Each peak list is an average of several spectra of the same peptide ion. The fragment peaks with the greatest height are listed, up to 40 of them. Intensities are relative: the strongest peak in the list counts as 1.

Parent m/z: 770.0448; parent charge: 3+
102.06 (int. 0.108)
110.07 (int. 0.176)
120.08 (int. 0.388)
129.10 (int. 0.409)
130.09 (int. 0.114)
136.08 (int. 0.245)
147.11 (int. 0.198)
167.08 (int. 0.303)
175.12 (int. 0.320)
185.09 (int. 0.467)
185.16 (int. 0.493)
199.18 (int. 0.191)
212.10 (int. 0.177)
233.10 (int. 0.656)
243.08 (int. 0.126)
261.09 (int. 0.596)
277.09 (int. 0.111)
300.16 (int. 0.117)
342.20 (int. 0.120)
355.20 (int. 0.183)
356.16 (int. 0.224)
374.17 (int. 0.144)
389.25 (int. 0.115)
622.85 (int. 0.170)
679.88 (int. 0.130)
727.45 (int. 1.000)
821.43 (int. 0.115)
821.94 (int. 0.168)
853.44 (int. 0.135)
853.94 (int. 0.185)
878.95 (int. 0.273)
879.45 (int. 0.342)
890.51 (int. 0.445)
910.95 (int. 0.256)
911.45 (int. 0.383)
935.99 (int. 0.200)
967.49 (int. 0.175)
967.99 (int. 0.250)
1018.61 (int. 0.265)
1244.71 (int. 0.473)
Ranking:
  EMLLDAM[+15.9949]EN[+0.9840]PEKYPQLTIR (prob. 0.99)
Chemical formula: C100H162N24O34S2
Intensity explained: 60%
Cleavages seen: 9 of 18
From protein: Formate acetyltransferase 1 (pflB, P09373)
Species: Escherichia coli
Peaks accounted for:
175.12  y1
389.25  y3
727.45  y6
890.51  y7
1018.61  y8
1244.71  y10
622.85  y10^2
911.45  y15^2
967.99  y16^2
261.09  b2
374.17  b3
879.45  y15-CH4SO^2
935.99  y16-CH4SO^2
243.08  b2-H2O
356.16  b3-H2O
102.06  a1
233.10  a2
277.09  int M[+15.9949]E
300.16  int LDA
342.20  int LLD
355.20  int PEK
136.08  imm Y

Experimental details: This sample is of Escherichia coli origin. Fragmentation used: HCD.